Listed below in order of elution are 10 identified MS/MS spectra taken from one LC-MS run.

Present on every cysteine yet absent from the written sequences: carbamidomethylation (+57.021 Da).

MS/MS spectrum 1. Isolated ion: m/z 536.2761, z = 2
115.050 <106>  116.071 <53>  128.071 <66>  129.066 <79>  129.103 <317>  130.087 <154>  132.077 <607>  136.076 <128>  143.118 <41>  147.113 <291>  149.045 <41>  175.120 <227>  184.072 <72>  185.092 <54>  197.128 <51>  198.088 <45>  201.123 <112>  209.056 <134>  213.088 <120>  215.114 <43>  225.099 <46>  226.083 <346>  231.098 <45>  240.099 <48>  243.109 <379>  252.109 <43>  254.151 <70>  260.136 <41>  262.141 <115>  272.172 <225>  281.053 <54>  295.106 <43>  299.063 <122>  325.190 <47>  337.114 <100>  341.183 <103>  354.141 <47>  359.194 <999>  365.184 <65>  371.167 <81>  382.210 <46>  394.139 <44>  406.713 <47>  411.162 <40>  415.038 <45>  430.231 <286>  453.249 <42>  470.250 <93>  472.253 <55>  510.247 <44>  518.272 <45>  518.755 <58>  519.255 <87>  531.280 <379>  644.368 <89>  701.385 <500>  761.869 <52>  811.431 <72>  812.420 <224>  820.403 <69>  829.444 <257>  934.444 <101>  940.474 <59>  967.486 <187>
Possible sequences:
1. NQQGITAPDK 99%
PTMs: none
Molecular formula: C44H74N14O17
Precursor error: +1.9 ppm
Explained intensity: 59%
Peak annotations:
115.050 <106> [?]  116.071 <53> [?]  128.071 <66> [?]  129.066 <79> [?]  129.103 <317> [y1-H2O]  130.087 <154> [y1-NH3]  132.077 <607> [?]  136.076 <128> [?]  143.118 <41> [?]  147.113 <291> [y1]  149.045 <41> [?]  175.120 <227> [?]  184.072 <72> [?]  185.092 <54> [int. PD-CO]  197.128 <51> [?]  198.088 <45> [?]  201.123 <112> [?]  209.056 <134> [?]  213.088 <120> [int. PD]  215.114 <43> [a2]  225.099 <46> [b2-H2O]  226.083 <346> [b2-NH3]  231.098 <45> [?]  240.099 <48> [?]  243.109 <379> [b2]  252.109 <43> [?]  254.151 <70> [?]  260.136 <41> [?]  262.141 <115> [y2]  272.172 <225> [?]  281.053 <54> [?]  295.106 <43> [?]  299.063 <122> [?]  325.190 <47> [?]  337.114 <100> [?]  341.183 <103> [y3-H2O]  354.141 <47> [b3-NH3]  359.194 <999> [y3]  365.184 <65> [?]  371.167 <81> [b3]  382.210 <46> [?]  394.139 <44> [?]  406.713 <47> [y8-NH3²⁺]  411.162 <40> [b4-NH3]  415.038 <45> [?]  430.231 <286> [y4]  453.249 <42> [?]  470.250 <93> [y9-H2O²⁺]  472.253 <55> [?]  510.247 <44> [?]  518.272 <45> [?]  518.755 <58> [?]  519.255 <87> [?]  531.280 <379> [y5]  644.368 <89> [y6]  701.385 <500> [y7]  761.869 <52> [?]  811.431 <72> [y8-H2O]  812.420 <224> [y8-NH3]  820.403 <69> [?]  829.444 <257> [y8]  934.444 <101> [?]  940.474 <59> [y9-NH3]  967.486 <187> [?]

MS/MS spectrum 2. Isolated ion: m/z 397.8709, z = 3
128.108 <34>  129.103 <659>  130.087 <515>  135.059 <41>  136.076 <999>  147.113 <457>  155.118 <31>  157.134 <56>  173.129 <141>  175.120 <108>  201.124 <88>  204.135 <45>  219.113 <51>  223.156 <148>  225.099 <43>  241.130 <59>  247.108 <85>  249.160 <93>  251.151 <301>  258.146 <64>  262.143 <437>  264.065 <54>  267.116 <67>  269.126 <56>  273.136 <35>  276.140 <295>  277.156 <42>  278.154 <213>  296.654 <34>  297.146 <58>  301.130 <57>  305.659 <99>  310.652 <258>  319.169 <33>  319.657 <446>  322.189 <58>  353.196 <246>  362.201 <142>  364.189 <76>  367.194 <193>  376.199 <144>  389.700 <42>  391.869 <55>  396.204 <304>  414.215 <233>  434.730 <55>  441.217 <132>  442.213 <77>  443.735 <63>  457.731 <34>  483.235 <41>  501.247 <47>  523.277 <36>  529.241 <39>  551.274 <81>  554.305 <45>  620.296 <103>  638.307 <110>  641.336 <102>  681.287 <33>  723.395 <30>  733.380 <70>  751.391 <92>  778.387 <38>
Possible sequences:
1. HLYHSLYMK 99%
PTMs: none
Molecular formula: C56H82N14O13S
Precursor error: +0.2 ppm
Explained intensity: 76%
Peak annotations:
128.108 <34> [?]  129.103 <659> [y1-H2O]  130.087 <515> [y1-NH3]  135.059 <41> [?]  136.076 <999> [imm(Y)]  147.113 <457> [y1]  155.118 <31> [?]  157.134 <56> [?]  173.129 <141> [int. SL-CO]  175.120 <108> [?]  201.124 <88> [int. SL]  204.135 <45> [?]  219.113 <51> [?]  223.156 <148> [a2]  225.099 <43> [int. HS]  241.130 <59> [?]  247.108 <85> [?]  249.160 <93> [int. LY-CO]  251.151 <301> [b2]  258.146 <64> [?]  262.143 <437> [?]  264.065 <54> [?]  267.116 <67> [?]  269.126 <56> [?]  273.136 <35> [int. YH-CO]  276.140 <295> [b4²⁺]  277.156 <42> [int. LY]  278.154 <213> [y2]  296.654 <34> [?]  297.146 <58> [?]  301.130 <57> [int. YH]  305.659 <99> [?]  310.652 <258> [b5-H2O²⁺]  319.169 <33> [?]  319.657 <446> [b5²⁺]  322.189 <58> [?]  353.196 <246> [?]  362.201 <142> [?]  364.189 <76> [int. SLY]  367.194 <193> [b6-H2O²⁺]  376.199 <144> [b6²⁺]  389.700 <42> [y6²⁺]  391.869 <55> [p-H2O³⁺]  396.204 <304> [b3-H2O]  414.215 <233> [b3]  434.730 <55> [?]  441.217 <132> [y3]  442.213 <77> [?]  443.735 <63> [?]  457.731 <34> [b7²⁺]  483.235 <41> [?]  501.247 <47> [int. LYHS]  523.277 <36> [a4]  529.241 <39> [?]  551.274 <81> [b4]  554.305 <45> [y4]  620.296 <103> [b5-H2O]  638.307 <110> [b5]  641.336 <102> [y5]  681.287 <33> [?]  723.395 <30> [a6]  733.380 <70> [b6-H2O]  751.391 <92> [b6]  778.387 <38> [y6]

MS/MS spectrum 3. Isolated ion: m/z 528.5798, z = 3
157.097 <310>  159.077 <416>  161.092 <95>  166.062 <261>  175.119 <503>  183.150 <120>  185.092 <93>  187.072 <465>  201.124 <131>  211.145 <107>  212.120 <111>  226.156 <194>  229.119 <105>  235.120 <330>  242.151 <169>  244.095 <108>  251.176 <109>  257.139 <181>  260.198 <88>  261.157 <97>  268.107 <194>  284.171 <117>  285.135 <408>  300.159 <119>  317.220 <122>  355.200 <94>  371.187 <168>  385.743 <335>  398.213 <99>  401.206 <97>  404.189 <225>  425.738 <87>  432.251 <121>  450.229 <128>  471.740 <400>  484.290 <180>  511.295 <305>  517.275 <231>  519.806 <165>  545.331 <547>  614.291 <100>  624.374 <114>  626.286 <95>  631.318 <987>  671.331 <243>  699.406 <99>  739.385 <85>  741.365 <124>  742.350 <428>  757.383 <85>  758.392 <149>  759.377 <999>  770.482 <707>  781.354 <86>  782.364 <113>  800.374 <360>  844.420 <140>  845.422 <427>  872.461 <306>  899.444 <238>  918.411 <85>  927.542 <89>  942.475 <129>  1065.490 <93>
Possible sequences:
1. FHPHFHTLMCEK 90%
PTMs: only the fixed ones
Molecular formula: C72H102N20O17S2
Precursor error: +0.2 ppm
Explained intensity: 6%
Peak annotations:
157.097 <310> [?]  159.077 <416> [?]  161.092 <95> [?]  166.062 <261> [?]  175.119 <503> [?]  183.150 <120> [?]  185.092 <93> [?]  187.072 <465> [?]  201.124 <131> [?]  211.145 <107> [?]  212.120 <111> [?]  226.156 <194> [?]  229.119 <105> [?]  235.120 <330> [?]  242.151 <169> [?]  244.095 <108> [?]  251.176 <109> [?]  257.139 <181> [a2]  260.198 <88> [?]  261.157 <97> [?]  268.107 <194> [?]  284.171 <117> [?]  285.135 <408> [b2]  300.159 <119> [?]  317.220 <122> [?]  355.200 <94> [?]  371.187 <168> [?]  385.743 <335> [?]  398.213 <99> [?]  401.206 <97> [?]  404.189 <225> [?]  425.738 <87> [?]  432.251 <121> [?]  450.229 <128> [?]  471.740 <400> [?]  484.290 <180> [?]  511.295 <305> [?]  517.275 <231> [?]  519.806 <165> [?]  545.331 <547> [?]  614.291 <100> [?]  624.374 <114> [?]  626.286 <95> [?]  631.318 <987> [?]  671.331 <243> [?]  699.406 <99> [?]  739.385 <85> [?]  741.365 <124> [?]  742.350 <428> [?]  757.383 <85> [?]  758.392 <149> [?]  759.377 <999> [?]  770.482 <707> [?]  781.354 <86> [y6]  782.364 <113> [?]  800.374 <360> [?]  844.420 <140> [?]  845.422 <427> [?]  872.461 <306> [?]  899.444 <238> [?]  918.411 <85> [y7]  927.542 <89> [?]  942.475 <129> [?]  1065.490 <93> [y8]

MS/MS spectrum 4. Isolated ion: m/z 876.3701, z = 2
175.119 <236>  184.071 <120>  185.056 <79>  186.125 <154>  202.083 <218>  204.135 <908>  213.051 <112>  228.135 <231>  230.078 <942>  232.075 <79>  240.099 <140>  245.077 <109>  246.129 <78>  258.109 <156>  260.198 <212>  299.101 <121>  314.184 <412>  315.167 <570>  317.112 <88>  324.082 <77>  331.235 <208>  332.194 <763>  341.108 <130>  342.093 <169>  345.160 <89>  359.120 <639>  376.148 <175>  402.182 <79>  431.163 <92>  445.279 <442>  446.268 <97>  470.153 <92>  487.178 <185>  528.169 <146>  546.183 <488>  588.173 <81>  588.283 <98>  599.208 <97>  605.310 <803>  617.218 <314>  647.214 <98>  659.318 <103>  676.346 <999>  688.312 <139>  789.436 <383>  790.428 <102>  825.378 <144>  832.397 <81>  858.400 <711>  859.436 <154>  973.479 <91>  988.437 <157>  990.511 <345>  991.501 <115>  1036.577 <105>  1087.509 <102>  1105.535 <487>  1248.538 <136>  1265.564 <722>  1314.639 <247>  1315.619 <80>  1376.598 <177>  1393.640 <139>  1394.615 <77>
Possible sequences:
1. NDEQCDNSLACIQGK 99%
PTMs: only the fixed ones
Molecular formula: C67H110N22O29S2
Precursor error: +0.3 ppm
Explained intensity: 70%
Peak annotations:
175.119 <236> [?]  184.071 <120> [?]  185.056 <79> [?]  186.125 <154> [y2-H2O]  202.083 <218> [a2]  204.135 <908> [y2]  213.051 <112> [b2-NH3]  228.135 <231> [?]  230.078 <942> [b2]  232.075 <79> [int. AC]  240.099 <140> [int. EQ-H2O]  245.077 <109> [int. DE]  246.129 <78> [?]  258.109 <156> [int. EQ]  260.198 <212> [?]  299.101 <121> [int. DNS-H2O]  314.184 <412> [y3-H2O]  315.167 <570> [y3-NH3]  317.112 <88> [int. DNS]  324.082 <77> [?]  331.235 <208> [?]  332.194 <763> [y3]  341.108 <130> [b3-H2O]  342.093 <169> [b3-NH3]  345.160 <89> [int. LAC]  359.120 <639> [b3]  376.148 <175> [?]  402.182 <79> [int. CIQ]  431.163 <92> [?]  445.279 <442> [y4]  446.268 <97> [?]  470.153 <92> [b4-NH3]  487.178 <185> [b4]  528.169 <146> [?]  546.183 <488> [?]  588.173 <81> [?]  588.283 <98> [y5-NH3]  599.208 <97> [?]  605.310 <803> [y5]  617.218 <314> [?]  647.214 <98> [b5]  659.318 <103> [y6-NH3]  676.346 <999> [y6]  688.312 <139> [y12-H2O²⁺]  789.436 <383> [y7]  790.428 <102> [?]  825.378 <144> [?]  832.397 <81> [?]  858.400 <711> [?]  859.436 <154> [y8-NH3]  973.479 <91> [y9-NH3]  988.437 <157> [?]  990.511 <345> [y9]  991.501 <115> [?]  1036.577 <105> [?]  1087.509 <102> [?]  1105.535 <487> [y10]  1248.538 <136> [y11-NH3]  1265.564 <722> [y11]  1314.639 <247> [?]  1315.619 <80> [?]  1376.598 <177> [y12-NH3]  1393.640 <139> [?]  1394.615 <77> [?]

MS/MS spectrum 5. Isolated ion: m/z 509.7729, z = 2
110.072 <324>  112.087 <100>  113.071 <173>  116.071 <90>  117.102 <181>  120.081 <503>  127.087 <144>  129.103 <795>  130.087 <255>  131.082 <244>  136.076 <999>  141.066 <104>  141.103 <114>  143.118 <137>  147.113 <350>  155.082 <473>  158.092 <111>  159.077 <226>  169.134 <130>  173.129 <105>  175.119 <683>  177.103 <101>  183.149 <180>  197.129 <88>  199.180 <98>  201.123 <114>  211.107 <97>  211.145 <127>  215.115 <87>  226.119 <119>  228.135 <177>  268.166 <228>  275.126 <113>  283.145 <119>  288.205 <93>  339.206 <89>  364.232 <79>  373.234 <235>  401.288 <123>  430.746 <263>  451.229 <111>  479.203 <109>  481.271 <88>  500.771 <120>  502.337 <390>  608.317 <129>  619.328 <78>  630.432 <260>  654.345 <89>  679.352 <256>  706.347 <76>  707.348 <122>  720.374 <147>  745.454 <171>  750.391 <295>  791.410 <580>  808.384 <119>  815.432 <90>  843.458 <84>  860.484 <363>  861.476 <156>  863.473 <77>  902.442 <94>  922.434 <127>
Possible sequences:
1. VQATMEALR 99%
PTMs: none
Molecular formula: C42H75N13O14S
Precursor error: +3.5 ppm
Explained intensity: 19%
Peak annotations:
110.072 <324> [?]  112.087 <100> [imm(R-NH3)]  113.071 <173> [?]  116.071 <90> [?]  117.102 <181> [?]  120.081 <503> [?]  127.087 <144> [?]  129.103 <795> [?]  130.087 <255> [?]  131.082 <244> [?]  136.076 <999> [?]  141.066 <104> [?]  141.103 <114> [?]  143.118 <137> [?]  147.113 <350> [?]  155.082 <473> [?]  158.092 <111> [y1-NH3]  159.077 <226> [?]  169.134 <130> [?]  173.129 <105> [?]  175.119 <683> [y1]  177.103 <101> [?]  183.149 <180> [?]  197.129 <88> [?]  199.180 <98> [?]  201.123 <114> [?]  211.107 <97> [b2-NH3]  211.145 <127> [?]  215.115 <87> [?]  226.119 <119> [?]  228.135 <177> [b2]  268.166 <228> [?]  275.126 <113> [?]  283.145 <119> [?]  288.205 <93> [y2]  339.206 <89> [?]  364.232 <79> [?]  373.234 <235> [?]  401.288 <123> [?]  430.746 <263> [?]  451.229 <111> [y8-H2O²⁺]  479.203 <109> [?]  481.271 <88> [?]  500.771 <120> [p-H2O²⁺]  502.337 <390> [?]  608.317 <129> [?]  619.328 <78> [y5]  630.432 <260> [?]  654.345 <89> [?]  679.352 <256> [?]  706.347 <76> [?]  707.348 <122> [?]  720.374 <147> [y6]  745.454 <171> [?]  750.391 <295> [?]  791.410 <580> [y7]  808.384 <119> [?]  815.432 <90> [?]  843.458 <84> [?]  860.484 <363> [?]  861.476 <156> [?]  863.473 <77> [?]  902.442 <94> [y8-NH3]  922.434 <127> [?]

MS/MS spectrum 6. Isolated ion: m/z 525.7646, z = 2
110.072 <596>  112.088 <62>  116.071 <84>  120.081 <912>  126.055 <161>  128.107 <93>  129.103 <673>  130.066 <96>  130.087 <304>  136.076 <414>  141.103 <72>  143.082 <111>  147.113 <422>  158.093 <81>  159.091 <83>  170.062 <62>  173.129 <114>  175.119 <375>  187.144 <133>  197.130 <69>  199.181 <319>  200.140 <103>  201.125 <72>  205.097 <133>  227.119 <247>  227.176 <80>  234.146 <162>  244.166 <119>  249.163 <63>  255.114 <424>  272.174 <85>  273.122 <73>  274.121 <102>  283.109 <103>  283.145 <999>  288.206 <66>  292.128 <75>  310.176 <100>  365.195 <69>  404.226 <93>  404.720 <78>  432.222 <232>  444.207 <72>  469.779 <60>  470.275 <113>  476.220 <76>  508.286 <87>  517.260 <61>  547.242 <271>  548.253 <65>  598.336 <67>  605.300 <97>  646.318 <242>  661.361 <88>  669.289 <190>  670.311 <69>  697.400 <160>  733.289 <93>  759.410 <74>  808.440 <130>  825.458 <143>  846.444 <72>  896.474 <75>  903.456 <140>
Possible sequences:
1. FGSLVDGAER 99%
PTMs: none
Molecular formula: C45H71N13O16
Precursor error: +0.5 ppm
Explained intensity: 25%
Peak annotations:
110.072 <596> [?]  112.088 <62> [imm(R-NH3)]  116.071 <84> [?]  120.081 <912> [imm(F)]  126.055 <161> [?]  128.107 <93> [?]  129.103 <673> [?]  130.066 <96> [?]  130.087 <304> [?]  136.076 <414> [?]  141.103 <72> [?]  143.082 <111> [?]  147.113 <422> [?]  158.093 <81> [y1-NH3]  159.091 <83> [?]  170.062 <62> [?]  173.129 <114> [?]  175.119 <375> [y1]  187.144 <133> [?]  197.130 <69> [?]  199.181 <319> [?]  200.140 <103> [?]  201.125 <72> [?]  205.097 <133> [b2]  227.119 <247> [?]  227.176 <80> [?]  234.146 <162> [?]  244.166 <119> [?]  249.163 <63> [?]  255.114 <424> [?]  272.174 <85> [?]  273.122 <73> [?]  274.121 <102> [b3-H2O]  283.109 <103> [?]  283.145 <999> [?]  288.206 <66> [?]  292.128 <75> [b3]  310.176 <100> [?]  365.195 <69> [?]  404.226 <93> [?]  404.720 <78> [?]  432.222 <232> [y4]  444.207 <72> [?]  469.779 <60> [?]  470.275 <113> [?]  476.220 <76> [?]  508.286 <87> [?]  517.260 <61> [p-NH3²⁺]  547.242 <271> [y5]  548.253 <65> [?]  598.336 <67> [?]  605.300 <97> [?]  646.318 <242> [y6]  661.361 <88> [?]  669.289 <190> [?]  670.311 <69> [?]  697.400 <160> [?]  733.289 <93> [?]  759.410 <74> [y7]  808.440 <130> [?]  825.458 <143> [?]  846.444 <72> [y8]  896.474 <75> [?]  903.456 <140> [y9]

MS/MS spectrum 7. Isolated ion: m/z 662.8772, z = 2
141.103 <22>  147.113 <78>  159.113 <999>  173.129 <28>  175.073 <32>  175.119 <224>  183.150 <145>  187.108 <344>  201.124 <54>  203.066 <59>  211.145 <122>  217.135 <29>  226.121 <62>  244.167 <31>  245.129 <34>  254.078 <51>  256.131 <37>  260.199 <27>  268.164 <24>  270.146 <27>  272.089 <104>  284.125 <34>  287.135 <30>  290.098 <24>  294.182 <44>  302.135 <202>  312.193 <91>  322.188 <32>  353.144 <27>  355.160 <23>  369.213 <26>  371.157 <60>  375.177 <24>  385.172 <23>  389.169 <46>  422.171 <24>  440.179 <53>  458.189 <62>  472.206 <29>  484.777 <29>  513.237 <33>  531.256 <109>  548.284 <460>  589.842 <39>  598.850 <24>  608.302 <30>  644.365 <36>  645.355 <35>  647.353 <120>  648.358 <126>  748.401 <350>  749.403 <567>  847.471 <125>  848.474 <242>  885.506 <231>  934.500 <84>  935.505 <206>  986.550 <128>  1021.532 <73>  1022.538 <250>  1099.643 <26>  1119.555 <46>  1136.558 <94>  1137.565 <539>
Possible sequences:
1. GAPLTPEQASILK 90%
PTMs: none
Molecular formula: C59H101N15O19
Precursor error: +0.0 ppm
Explained intensity: 9%
Peak annotations:
141.103 <22> [?]  147.113 <78> [y1]  159.113 <999> [?]  173.129 <28> [?]  175.073 <32> [?]  175.119 <224> [?]  183.150 <145> [?]  187.108 <344> [?]  201.124 <54> [?]  203.066 <59> [?]  211.145 <122> [?]  217.135 <29> [?]  226.121 <62> [b3]  244.167 <31> [?]  245.129 <34> [?]  254.078 <51> [?]  256.131 <37> [?]  260.199 <27> [y2]  268.164 <24> [?]  270.146 <27> [?]  272.089 <104> [?]  284.125 <34> [?]  287.135 <30> [?]  290.098 <24> [?]  294.182 <44> [?]  302.135 <202> [?]  312.193 <91> [?]  322.188 <32> [?]  353.144 <27> [?]  355.160 <23> [?]  369.213 <26> [?]  371.157 <60> [?]  375.177 <24> [?]  385.172 <23> [?]  389.169 <46> [?]  422.171 <24> [?]  440.179 <53> [?]  458.189 <62> [?]  472.206 <29> [?]  484.777 <29> [y9-H2O²⁺]  513.237 <33> [?]  531.256 <109> [?]  548.284 <460> [?]  589.842 <39> [y11-H2O²⁺]  598.850 <24> [y11²⁺]  608.302 <30> [?]  644.365 <36> [?]  645.355 <35> [?]  647.353 <120> [?]  648.358 <126> [?]  748.401 <350> [?]  749.403 <567> [?]  847.471 <125> [?]  848.474 <242> [?]  885.506 <231> [y8]  934.500 <84> [?]  935.505 <206> [?]  986.550 <128> [y9]  1021.532 <73> [?]  1022.538 <250> [?]  1099.643 <26> [y10]  1119.555 <46> [?]  1136.558 <94> [?]  1137.565 <539> [?]

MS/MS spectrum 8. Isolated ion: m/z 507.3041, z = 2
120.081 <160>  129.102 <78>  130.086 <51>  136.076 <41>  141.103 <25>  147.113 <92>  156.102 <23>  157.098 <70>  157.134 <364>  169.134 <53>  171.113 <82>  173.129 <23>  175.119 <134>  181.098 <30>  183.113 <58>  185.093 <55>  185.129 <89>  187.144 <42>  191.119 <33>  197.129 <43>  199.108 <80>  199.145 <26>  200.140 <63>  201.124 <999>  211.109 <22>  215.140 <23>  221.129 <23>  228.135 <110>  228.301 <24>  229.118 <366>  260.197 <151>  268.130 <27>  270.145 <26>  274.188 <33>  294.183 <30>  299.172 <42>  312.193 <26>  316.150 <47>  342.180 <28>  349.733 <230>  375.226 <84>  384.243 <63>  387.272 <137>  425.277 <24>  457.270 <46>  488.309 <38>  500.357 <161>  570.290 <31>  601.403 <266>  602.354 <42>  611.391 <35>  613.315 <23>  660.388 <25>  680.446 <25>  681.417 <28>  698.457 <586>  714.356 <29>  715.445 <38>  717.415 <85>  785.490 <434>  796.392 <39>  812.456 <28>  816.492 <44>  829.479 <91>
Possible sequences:
1. DLSPTILVR 99%
PTMs: none
Molecular formula: C45H80N12O14
Precursor error: +1.9 ppm
Explained intensity: 63%
Peak annotations:
120.081 <160> [?]  129.102 <78> [?]  130.086 <51> [?]  136.076 <41> [?]  141.103 <25> [?]  147.113 <92> [?]  156.102 <23> [?]  157.098 <70> [int. SP-CO]  157.134 <364> [?]  169.134 <53> [?]  171.113 <82> [int. PT-CO]  173.129 <23> [?]  175.119 <134> [y1]  181.098 <30> [int. PT-H2O]  183.113 <58> [?]  185.093 <55> [int. SP]  185.129 <89> [?]  187.144 <42> [int. TI-CO]  191.119 <33> [?]  197.129 <43> [int. TI-H2O]  199.108 <80> [int. PT]  199.145 <26> [?]  200.140 <63> [?]  201.124 <999> [a2]  211.109 <22> [b2-H2O]  215.140 <23> [int. TI]  221.129 <23> [?]  228.135 <110> [?]  228.301 <24> [?]  229.118 <366> [b2]  260.197 <151> [?]  268.130 <27> [?]  270.145 <26> [?]  274.188 <33> [y2]  294.183 <30> [int. PTI-H2O]  299.172 <42> [?]  312.193 <26> [int. PTI]  316.150 <47> [b3]  342.180 <28> [?]  349.733 <230> [y6²⁺]  375.226 <84> [?]  384.243 <63> [y7-H2O²⁺]  387.272 <137> [y3]  425.277 <24> [int. PTIL]  457.270 <46> [?]  488.309 <38> [?]  500.357 <161> [y4]  570.290 <31> [?]  601.403 <266> [y5]  602.354 <42> [?]  611.391 <35> [?]  613.315 <23> [?]  660.388 <25> [?]  680.446 <25> [y6-H2O]  681.417 <28> [?]  698.457 <586> [y6]  714.356 <29> [?]  715.445 <38> [?]  717.415 <85> [?]  785.490 <434> [y7]  796.392 <39> [?]  812.456 <28> [?]  816.492 <44> [?]  829.479 <91> [?]

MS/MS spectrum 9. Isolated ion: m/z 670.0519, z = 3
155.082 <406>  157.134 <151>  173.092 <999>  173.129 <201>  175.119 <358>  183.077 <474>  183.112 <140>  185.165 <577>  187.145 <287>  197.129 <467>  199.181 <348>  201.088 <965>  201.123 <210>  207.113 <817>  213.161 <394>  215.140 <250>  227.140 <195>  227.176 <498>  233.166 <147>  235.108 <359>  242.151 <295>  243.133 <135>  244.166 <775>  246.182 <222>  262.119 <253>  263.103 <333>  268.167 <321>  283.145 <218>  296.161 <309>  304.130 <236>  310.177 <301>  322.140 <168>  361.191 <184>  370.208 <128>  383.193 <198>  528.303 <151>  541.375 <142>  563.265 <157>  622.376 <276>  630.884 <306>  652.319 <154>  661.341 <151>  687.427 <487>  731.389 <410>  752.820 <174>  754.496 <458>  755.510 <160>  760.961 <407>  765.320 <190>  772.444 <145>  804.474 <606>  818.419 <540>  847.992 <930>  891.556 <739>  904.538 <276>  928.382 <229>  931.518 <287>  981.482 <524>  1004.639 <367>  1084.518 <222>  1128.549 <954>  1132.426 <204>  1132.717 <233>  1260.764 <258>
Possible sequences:
1. EALSSFIQQIHGRPVVVK 99%
PTMs: none
Molecular formula: C91H150N26O25
Precursor error: +3.6 ppm
Explained intensity: 52%
Peak annotations:
155.082 <406> [?]  157.134 <151> [?]  173.092 <999> [a2]  173.129 <201> [y3²⁺]  175.119 <358> [?]  183.077 <474> [b2-H2O]  183.112 <140> [int. LS-H2O]  185.165 <577> [?]  187.145 <287> [?]  197.129 <467> [int. PV]  199.181 <348> [?]  201.088 <965> [b2]  201.123 <210> [int. LS]  207.113 <817> [int. SF-CO]  213.161 <394> [?]  215.140 <250> [?]  227.140 <195> [?]  227.176 <498> [?]  233.166 <147> [?]  235.108 <359> [int. SF]  242.151 <295> [int. IQ]  243.133 <135> [?]  244.166 <775> [?]  246.182 <222> [y2]  262.119 <253> [?]  263.103 <333> [?]  268.167 <321> [?]  283.145 <218> [?]  296.161 <309> [b3-H2O]  304.130 <236> [int. SSF-H2O]  310.177 <301> [?]  322.140 <168> [int. SSF]  361.191 <184> [?]  370.208 <128> [int. IQQ]  383.193 <198> [b4-H2O]  528.303 <151> [?]  541.375 <142> [y5]  563.265 <157> [?]  622.376 <276> [y11-NH3²⁺]  630.884 <306> [y11²⁺]  652.319 <154> [?]  661.341 <151> [?]  687.427 <487> [y12²⁺]  731.389 <410> [?]  752.820 <174> [?]  754.496 <458> [y7]  755.510 <160> [?]  760.961 <407> [y13²⁺]  765.320 <190> [?]  772.444 <145> [?]  804.474 <606> [y14²⁺]  818.419 <540> [?]  847.992 <930> [y15²⁺]  891.556 <739> [y8]  904.538 <276> [y16²⁺]  928.382 <229> [?]  931.518 <287> [b17²⁺]  981.482 <524> [?]  1004.639 <367> [y9]  1084.518 <222> [?]  1128.549 <954> [?]  1132.426 <204> [?]  1132.717 <233> [?]  1260.764 <258> [y11]

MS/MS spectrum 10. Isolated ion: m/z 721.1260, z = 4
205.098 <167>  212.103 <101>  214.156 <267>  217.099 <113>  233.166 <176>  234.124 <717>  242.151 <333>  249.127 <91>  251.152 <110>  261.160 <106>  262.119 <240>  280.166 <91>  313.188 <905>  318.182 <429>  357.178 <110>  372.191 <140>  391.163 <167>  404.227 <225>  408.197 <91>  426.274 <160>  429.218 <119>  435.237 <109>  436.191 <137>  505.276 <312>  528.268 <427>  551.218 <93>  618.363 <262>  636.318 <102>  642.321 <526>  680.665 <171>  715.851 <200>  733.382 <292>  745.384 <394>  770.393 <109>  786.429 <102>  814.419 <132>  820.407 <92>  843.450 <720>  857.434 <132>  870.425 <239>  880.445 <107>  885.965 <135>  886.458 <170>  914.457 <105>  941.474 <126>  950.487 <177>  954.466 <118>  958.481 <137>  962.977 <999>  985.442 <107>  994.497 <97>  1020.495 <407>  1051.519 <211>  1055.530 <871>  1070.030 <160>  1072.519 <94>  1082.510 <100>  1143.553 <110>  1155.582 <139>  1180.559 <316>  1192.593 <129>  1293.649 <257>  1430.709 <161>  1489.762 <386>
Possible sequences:
1. ALQLFGLVDPNSHPSLHPDGPNITWR 99%
PTMs: none
Molecular formula: C131H197N37O37
Precursor error: +2.7 ppm
Explained intensity: 53%
Peak annotations:
205.098 <167> [int. FG]  212.103 <101> [int. PN]  214.156 <267> [int. LQ-CO]  217.099 <113> [?]  233.166 <176> [int. LF-CO]  234.124 <717> [?]  242.151 <333> [int. LQ]  249.127 <91> [?]  251.152 <110> [int. LH]  261.160 <106> [int. LF]  262.119 <240> [?]  280.166 <91> [?]  313.188 <905> [b3]  318.182 <429> [int. LFG]  357.178 <110> [?]  372.191 <140> [?]  391.163 <167> [?]  404.227 <225> [?]  408.197 <91> [?]  426.274 <160> [b4]  429.218 <119> [?]  435.237 <109> [int. HPSL]  436.191 <137> [?]  505.276 <312> [?]  528.268 <427> [y9²⁺]  551.218 <93> [?]  618.363 <262> [?]  636.318 <102> [?]  642.321 <526> [y17³⁺]  680.665 <171> [y18³⁺]  715.851 <200> [?]  733.382 <292> [?]  745.384 <394> [?]  770.393 <109> [y21³⁺]  786.429 <102> [y6]  814.419 <132> [?]  820.407 <92> [?]  843.450 <720> [y7]  857.434 <132> [y15²⁺]  870.425 <239> [?]  880.445 <107> [?]  885.965 <135> [?]  886.458 <170> [?]  914.457 <105> [y16²⁺]  941.474 <126> [?]  950.487 <177> [?]  954.466 <118> [y17-NH3²⁺]  958.481 <137> [y8]  962.977 <999> [y17²⁺]  985.442 <107> [?]  994.497 <97> [?]  1020.495 <407> [y18²⁺]  1051.519 <211> [?]  1055.530 <871> [y9]  1070.030 <160> [y19²⁺]  1072.519 <94> [?]  1082.510 <100> [?]  1143.553 <110> [?]  1155.582 <139> [?]  1180.559 <316> [?]  1192.593 <129> [y10]  1293.649 <257> [?]  1430.709 <161> [?]  1489.762 <386> [?]
Probably co-isolated: NFELNIHLEGNFDLTGATR, 3+, precursor 721.03. Ions: b2 (262.119), b3 (391.163), y4 (404.227), y5 (505.276), y6 (618.363), y9 (994.497), y10 (1051.519), y11 (1180.559), y12 (1293.649), y13 (1430.709)

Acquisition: Organism(s): Bombyx mori. Sample details: material: whole animal; time: pupa, day 3 post-pupation; stage: pupa. The digest was prepared with trypsin. Spectra were acquired by HCD fragmentation; the instrument was Orbitrap Exploris 480.